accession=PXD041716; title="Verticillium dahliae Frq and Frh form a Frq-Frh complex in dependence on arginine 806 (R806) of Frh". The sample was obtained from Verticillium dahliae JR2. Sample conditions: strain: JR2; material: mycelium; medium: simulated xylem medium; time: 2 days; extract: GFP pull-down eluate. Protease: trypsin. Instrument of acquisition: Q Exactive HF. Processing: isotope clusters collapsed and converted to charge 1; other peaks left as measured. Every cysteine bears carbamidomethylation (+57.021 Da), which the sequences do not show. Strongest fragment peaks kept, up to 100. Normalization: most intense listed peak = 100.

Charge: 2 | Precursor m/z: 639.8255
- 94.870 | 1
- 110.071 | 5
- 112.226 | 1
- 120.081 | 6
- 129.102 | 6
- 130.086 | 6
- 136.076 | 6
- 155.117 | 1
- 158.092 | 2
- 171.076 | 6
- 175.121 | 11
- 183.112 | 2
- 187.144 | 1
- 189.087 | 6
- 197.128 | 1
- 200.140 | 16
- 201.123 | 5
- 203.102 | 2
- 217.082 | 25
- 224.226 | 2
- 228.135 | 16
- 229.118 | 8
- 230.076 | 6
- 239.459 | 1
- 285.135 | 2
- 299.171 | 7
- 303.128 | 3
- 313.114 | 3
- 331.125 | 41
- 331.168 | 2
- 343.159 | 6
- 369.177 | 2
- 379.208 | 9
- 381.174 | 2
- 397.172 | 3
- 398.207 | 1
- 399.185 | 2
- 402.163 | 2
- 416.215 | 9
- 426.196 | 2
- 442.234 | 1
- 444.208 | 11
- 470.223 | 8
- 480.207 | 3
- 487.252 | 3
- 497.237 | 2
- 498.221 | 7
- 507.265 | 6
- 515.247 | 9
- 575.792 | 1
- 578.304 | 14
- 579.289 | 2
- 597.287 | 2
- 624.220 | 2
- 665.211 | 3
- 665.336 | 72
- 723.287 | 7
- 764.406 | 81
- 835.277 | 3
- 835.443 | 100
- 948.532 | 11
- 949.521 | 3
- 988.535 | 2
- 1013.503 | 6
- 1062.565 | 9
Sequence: TDNLAVSAQGFR (confidence 99%)
Calculated mass: 1277.6364 Da
Precursor mass error: +0.0 ppm
Intensity explained: 82%
Cleavages seen: 9 of 11
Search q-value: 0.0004
Measured neutral mass: 1277.636 Da
Residues the ladder does not order: T1-D2, G10-F11
Identified fragments:
mz,ion
175.121,y1
379.208,y3
507.265,y4
578.304,y5
665.336,y6
764.406,y7
835.443,y8
948.532,y9
1062.565,y10
217.082,b2
331.125,b3
444.208,b4
515.247,b5
158.092,y1-NH3
313.114,b3-H2O
426.196,b4-H2O
497.237,b5-H2O
498.221,b5-NH3
597.287,b6-NH3
189.087,a2
303.128,a3
416.215,a4
487.252,a5
200.140,int NL-CO
228.135,int NL
230.076,int DN
299.171,int NLA
343.159,int DNL
120.081,immonium F